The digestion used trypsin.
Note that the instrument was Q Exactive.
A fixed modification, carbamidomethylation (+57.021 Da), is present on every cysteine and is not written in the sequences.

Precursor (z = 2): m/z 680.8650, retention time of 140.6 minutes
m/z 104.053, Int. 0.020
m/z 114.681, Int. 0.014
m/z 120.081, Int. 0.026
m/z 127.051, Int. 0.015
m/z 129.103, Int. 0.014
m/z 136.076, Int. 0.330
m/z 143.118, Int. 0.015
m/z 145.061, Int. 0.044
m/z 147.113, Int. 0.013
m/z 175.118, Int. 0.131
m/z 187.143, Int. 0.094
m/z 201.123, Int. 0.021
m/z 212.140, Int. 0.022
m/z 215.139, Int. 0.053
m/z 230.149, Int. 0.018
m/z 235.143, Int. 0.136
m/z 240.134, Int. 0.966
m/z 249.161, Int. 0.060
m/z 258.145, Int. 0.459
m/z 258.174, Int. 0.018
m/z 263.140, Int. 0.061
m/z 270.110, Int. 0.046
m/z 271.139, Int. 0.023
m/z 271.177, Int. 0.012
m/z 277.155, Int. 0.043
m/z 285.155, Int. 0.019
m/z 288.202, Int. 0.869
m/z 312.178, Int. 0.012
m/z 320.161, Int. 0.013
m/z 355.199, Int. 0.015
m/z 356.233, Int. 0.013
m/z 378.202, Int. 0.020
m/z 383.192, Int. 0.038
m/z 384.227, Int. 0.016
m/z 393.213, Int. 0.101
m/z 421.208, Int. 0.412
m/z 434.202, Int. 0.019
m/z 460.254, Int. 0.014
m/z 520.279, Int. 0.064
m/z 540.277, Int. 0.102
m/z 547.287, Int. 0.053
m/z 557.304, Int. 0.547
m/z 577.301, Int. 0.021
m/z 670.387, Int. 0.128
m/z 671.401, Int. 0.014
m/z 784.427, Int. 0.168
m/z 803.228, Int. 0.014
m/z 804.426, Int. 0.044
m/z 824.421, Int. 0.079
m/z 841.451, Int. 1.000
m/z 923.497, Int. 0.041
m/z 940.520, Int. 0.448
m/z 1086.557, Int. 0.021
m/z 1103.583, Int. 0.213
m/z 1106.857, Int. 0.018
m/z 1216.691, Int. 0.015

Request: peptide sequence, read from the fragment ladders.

Precursor record: m/z 680.8650 | charge 2+ | neutral mass 1359.715 Da.

Reading from the C-terminal end, the y series starts at water plus a proton (19.018):
y1 175.118: +156.100 = R
y2 288.202: +113.084 = L/I
y4 460.254: +172.052 = possibly D + G (order not shown)
y5 557.304: +97.050 = P
y6 670.387: +113.083 = L/I
y7 784.427: +114.040 = N
y8 841.451: +57.024 = G
y9 940.520: +99.069 = V
y10 1103.583: +163.063 = Y
From: last y ion; to: whole peptide (MH+); difference: 257.14 = possibly E + K, or R + T (order not shown)

b series, N-terminal residue first, counted from a proton (1.007):
b? 145.061: +144.054 = possibly G + S (order not shown)
b? 258.145: +113.084 = L/I
b? 421.208: +163.063 = Y
b? 520.279: +99.071 = V
b? 577.301: +57.022 = G
b? 804.426: +227.125 = possibly A + R, or L/I + N, or Q + V (order not shown)

These singly charged ions give only part of the sequence: [144.054]LYVGNLP[172.052]LR. Mass does not tell L from I, so L stands for either.

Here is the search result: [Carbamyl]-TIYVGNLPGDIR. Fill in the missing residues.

[Carbamyl]-T accounts for the 144.054 gap (calc. 144.053).
GD accounts for the 172.052 gap (calc. 172.048).
Total: 1359.715 Da calculated, 1359.715 Da from the precursor.

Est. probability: 0.90
Identified fragments:
* 841.451 = y8
* 240.134 = b2-H2O
* 288.202 = y2
* 557.304 = y5
* 258.145 = b2
* 940.520 = y9
* 421.208 = b3
* 136.076 = Y immonium
* 1103.583 = y10
* 784.427 = y7
* 235.143 = YV-CO internal
* 175.118 = y1
* 670.387 = y6
* 540.277 = y5-NH3
* 393.213 = a3
* 824.421 = y8-NH3
* 520.279 = b4
* 263.140 = YV internal
* 249.161 = IY-CO internal
* 270.110 = PGD internal
* 145.061 = b1
* 804.426 = b7
* 277.155 = IY internal
* 923.497 = y9-NH3
* 383.192 = LPGD internal
* 271.139 = VGN internal
* 1086.557 = y10-NH3
* 577.301 = b5
* 434.202 = YVGN internal
* 285.155 = GNL internal
* 230.149 = a2
* 384.227 = VGNL internal
* 460.254 = y4
* 320.161 = YVG internal
* 271.177 = y2-NH3